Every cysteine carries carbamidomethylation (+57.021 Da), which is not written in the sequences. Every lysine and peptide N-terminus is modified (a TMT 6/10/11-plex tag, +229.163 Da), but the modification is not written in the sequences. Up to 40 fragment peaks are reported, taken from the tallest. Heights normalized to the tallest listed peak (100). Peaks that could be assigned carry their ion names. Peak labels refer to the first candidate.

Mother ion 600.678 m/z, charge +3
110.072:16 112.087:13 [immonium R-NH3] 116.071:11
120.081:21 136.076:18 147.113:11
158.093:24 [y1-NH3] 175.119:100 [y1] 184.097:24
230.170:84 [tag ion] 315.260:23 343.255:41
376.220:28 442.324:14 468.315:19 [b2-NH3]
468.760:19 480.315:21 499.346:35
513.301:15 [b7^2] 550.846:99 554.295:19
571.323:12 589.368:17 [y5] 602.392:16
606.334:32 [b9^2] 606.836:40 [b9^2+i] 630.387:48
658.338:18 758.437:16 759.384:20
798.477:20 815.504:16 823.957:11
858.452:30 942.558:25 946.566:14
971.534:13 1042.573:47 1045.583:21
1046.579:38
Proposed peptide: VRPLQSDADLTSLR 0.90
Mods: only the fixed ones
Calculated monoisotopic mass: 1799.0104 Da
Bond coverage: 3 of 13
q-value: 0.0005
Protein match: Kinesin-like protein (pav, Q8SXT9)
Location: 43-56
Organism: Drosophila melanogaster
Residues whose order the peaks leave open: V1-D7, A8-D9, L10-L13

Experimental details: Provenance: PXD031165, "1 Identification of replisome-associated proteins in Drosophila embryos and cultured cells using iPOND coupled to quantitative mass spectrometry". The sample was obtained from Drosophila melanogaster. Conditions of this sample: extract: iPOND streptavidin pull-down of EdU-labelled nascent chromatin; multiplexed conditions: EdU pulse and thymidine chase replicates. The sample was digested using trypsin. Tandem mass spectra were obtained by HCD.